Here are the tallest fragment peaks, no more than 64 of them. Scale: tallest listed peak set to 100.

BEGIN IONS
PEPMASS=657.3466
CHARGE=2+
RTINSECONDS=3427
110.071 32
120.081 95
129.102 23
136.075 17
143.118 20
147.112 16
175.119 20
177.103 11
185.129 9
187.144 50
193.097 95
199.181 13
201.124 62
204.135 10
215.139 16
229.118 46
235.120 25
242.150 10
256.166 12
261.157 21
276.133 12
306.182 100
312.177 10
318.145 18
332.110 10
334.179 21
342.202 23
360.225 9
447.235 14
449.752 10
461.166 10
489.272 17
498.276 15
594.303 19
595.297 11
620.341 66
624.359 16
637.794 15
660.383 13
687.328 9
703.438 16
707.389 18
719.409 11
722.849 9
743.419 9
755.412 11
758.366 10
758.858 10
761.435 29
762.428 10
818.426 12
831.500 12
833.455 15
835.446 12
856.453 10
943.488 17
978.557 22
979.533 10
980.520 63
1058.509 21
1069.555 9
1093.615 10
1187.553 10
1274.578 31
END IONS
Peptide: [Carbamidomethyl]-YLFNVPYGVGK
Chance of being right: 0.85
Alternatives: none of these (0.15)
Chemical formula: C64H92N14O16 | Mass error: -2.2 ppm | Backbone bonds with an ion: 8 of 10 | Measured neutral mass: 1312.679 Da | Order not fixed by the main ion series: P6-Y7, G8-V9
Annotated peaks:
| m/z | ion |
|---|---|
| 120.081 | imm. F |
| 129.102 | y1-H2O |
| 136.075 | imm. Y |
| 147.112 | y1 |
| 193.097 | a1 |
| 204.135 | y2 |
| 306.182 | a2 |
| 318.145 | internal PYG |
| 334.179 | b2 |
| 360.225 | y4 |
| 595.297 | b4 |
| 620.341 | y6 |
| 719.409 | y7 |
| 833.455 | y8 |
| 980.520 | y9 |
| 1093.615 | y10 |

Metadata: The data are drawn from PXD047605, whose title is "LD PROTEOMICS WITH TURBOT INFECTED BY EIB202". The sample was taken from Scophthalmus maximus. Conditions of this sample: material: liver lipid droplets; time: 48 hours post-injection; treatment: PBS injection (control). The sample was digested using trypsin. Measured on Q Exactive HF (HCD).